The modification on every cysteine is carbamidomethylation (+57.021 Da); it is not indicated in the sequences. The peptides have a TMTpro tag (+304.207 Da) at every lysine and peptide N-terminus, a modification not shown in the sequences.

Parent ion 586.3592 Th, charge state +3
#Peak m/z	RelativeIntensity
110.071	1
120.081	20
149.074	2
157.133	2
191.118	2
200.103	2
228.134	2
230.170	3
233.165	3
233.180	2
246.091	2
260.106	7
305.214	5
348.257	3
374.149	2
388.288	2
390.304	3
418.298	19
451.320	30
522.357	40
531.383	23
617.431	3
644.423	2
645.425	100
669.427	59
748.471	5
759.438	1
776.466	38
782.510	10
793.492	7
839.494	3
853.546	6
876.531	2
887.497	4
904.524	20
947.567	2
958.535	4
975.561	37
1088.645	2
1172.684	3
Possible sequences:
  LINMQAIFAK [very high]
Mods: only the fixed ones
Chemical formula: C69[13C]14H139N15[15N]4O19S
Calculated mass: 1756.0566 Da
Intensity explained: 93%
Bonds covered: 9 of 9
From protein: Deoxyhypusine synthase (Dhps, Q6AY53)
Location: 265-274
Order not shown by the fragments: none
Ion assignments: y1 +K (451.32) | y2 +A (522.36) | y3 +F (669.43) | y4 +I (782.51) | y5 +A (853.55) | b1 +L (418.30) | b2 +I (531.38) | b3 +N (645.43) | b4 +M (776.47) | b5 +Q (904.52) | b6 +A (975.56) | b7 +I (1088.65) | b4-NH3 (759.44) | b5-NH3 (887.50) | b6-NH3 (958.54) | a1 (390.30) | a3 (617.43) | a4 (748.47) | a5 (876.53) | a6 (947.57) | QA internal (200.10) | IN internal (228.13) | NM internal (246.09) | MQ internal (260.11) | NMQ internal (374.15) | immonium F (120.08) | tag ion (305.21)

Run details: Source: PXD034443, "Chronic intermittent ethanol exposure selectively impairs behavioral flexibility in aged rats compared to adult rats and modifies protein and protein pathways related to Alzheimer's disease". The material is from Rattus norvegicus. Conditions of this sample: material: hippocampus; time: aged (70 weeks old at start); tmt mix: ethanol gavage and water gavage rats; fraction: 6. The digestion used trypsin. These spectra were measured on Q Exactive HF.